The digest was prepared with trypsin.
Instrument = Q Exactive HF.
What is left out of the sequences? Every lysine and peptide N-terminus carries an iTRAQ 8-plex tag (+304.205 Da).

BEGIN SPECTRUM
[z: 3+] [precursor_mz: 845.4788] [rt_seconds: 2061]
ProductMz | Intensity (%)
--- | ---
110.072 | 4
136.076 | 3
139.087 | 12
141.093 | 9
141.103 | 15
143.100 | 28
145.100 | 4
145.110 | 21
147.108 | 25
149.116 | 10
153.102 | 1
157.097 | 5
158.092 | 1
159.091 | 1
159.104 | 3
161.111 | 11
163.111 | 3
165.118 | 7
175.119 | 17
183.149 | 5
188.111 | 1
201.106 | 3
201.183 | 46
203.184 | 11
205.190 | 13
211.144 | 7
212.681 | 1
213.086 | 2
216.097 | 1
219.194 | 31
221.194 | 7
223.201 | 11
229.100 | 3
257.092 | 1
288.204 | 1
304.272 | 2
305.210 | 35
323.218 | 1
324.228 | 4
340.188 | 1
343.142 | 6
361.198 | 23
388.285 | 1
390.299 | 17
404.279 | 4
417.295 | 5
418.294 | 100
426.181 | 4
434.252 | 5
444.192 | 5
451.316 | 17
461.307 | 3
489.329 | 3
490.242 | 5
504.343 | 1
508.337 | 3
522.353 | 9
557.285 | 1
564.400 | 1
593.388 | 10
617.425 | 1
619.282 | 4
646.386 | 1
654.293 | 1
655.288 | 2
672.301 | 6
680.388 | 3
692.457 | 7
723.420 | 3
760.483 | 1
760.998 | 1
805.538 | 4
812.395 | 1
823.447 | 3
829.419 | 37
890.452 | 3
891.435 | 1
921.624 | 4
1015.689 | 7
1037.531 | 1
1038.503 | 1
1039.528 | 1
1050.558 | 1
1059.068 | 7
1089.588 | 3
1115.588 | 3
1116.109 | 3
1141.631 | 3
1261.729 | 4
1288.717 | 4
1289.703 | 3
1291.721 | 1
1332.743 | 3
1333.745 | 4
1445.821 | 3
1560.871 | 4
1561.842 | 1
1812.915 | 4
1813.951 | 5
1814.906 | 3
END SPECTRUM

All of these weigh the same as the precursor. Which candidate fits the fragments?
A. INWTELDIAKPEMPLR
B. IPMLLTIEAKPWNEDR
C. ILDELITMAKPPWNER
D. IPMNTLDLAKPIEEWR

Choose D, IPMNTLDLAKPIEEWR. Ion matches (b and y): 5 for A, 5 for B, 3 for C and 14 for D.

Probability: 99%
Peak annotations:
158.092: y1-NH3
159.091: imm. W
175.119: y1
305.210: cleaved tag
340.188: internal PIE
343.142: internal PMN
361.198: y2
390.299: a1
418.294: b1
444.192: internal PMNT
490.242: y3
617.425: internal LAK
619.282: y4
646.386: b3
672.301: internal PMNTLD
723.420: y9^2
812.395: y6-NH3
829.419: y6
1050.558: y15-NH3^2
1059.068: y15^2
1089.588: b7
1261.729: y7
1332.743: y8
1333.745: y8 M+1
1445.821: y9
1560.871: y10